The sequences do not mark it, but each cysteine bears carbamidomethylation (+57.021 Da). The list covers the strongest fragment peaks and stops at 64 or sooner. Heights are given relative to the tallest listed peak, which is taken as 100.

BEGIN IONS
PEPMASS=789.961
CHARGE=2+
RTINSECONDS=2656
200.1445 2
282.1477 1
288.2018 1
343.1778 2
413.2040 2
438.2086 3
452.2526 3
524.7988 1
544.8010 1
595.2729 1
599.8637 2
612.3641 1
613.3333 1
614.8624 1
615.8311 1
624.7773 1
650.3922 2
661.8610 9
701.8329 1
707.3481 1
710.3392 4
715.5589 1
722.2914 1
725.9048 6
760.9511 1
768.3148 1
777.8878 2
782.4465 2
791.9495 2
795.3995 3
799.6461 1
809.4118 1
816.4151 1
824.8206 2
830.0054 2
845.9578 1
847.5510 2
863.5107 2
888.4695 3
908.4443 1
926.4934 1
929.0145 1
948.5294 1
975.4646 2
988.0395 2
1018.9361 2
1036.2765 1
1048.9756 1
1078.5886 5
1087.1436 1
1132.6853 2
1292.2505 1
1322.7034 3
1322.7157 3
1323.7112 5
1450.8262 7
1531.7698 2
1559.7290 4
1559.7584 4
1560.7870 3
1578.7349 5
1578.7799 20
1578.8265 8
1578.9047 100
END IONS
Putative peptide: KKPFSELANYLLR - 0.90
Modified residues: none
Chemical formula: C74H119N19O19
Matched intensity: 52%
Backbone bonds with an ion: 5 of 12
Residues the ladder does not order: S5-L11, L12-R13
Peaks accounted for: 288.2018 (y2), 613.3333 (y10^2), 661.8610 (y11^2), 725.9048 (y12^2), 1078.5886 (y9), 1322.7157 (y11), 1323.7112 (y11 iso1), 1450.8262 (y12), 1578.9047 (precursor)

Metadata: The sample comes from Chryseobacterium nematophagum. Conditions of this sample: material: culture supernatant (secreted proteins); time: overnight culture; extract: TCA precipitation. Protease for the digest: trypsin. The data come from timsTOF HT.